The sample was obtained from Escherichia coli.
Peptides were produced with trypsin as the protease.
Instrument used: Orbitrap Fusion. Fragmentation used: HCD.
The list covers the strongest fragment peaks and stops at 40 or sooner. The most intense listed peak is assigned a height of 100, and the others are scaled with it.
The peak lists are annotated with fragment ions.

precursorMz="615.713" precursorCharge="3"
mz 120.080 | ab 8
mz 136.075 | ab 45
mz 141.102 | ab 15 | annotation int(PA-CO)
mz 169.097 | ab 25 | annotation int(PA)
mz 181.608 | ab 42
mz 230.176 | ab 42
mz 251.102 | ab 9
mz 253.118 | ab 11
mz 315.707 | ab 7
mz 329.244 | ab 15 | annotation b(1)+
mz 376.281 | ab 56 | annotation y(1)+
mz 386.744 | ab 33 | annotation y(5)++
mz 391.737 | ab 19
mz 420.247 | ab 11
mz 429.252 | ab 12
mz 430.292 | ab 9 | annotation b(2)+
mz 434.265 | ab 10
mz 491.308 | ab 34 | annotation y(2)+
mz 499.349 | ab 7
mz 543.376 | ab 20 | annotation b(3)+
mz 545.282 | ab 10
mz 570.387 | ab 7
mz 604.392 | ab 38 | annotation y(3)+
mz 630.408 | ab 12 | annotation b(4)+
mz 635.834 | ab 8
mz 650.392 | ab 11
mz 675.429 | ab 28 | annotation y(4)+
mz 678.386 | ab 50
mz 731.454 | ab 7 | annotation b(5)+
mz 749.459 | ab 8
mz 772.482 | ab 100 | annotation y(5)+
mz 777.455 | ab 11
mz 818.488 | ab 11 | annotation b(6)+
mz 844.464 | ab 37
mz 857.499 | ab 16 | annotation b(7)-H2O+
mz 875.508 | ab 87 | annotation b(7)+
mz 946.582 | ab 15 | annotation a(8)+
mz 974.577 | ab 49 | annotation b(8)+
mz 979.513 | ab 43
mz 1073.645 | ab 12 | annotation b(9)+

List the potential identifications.
[+229.1629]-VTLSTSGVVPALDK[+229.1629]
Confidence: near certain, 99%
Also possible: nothing close

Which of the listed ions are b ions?
b1, b2, b3, b4, b5, b6, b7, b8 and b9.

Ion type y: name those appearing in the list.
y1, y2, y3, y4 and y5.

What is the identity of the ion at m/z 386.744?
Assignment for m/z 386.744: y(5)++, i.e. the last 5 residues (PALDK), charge 2+.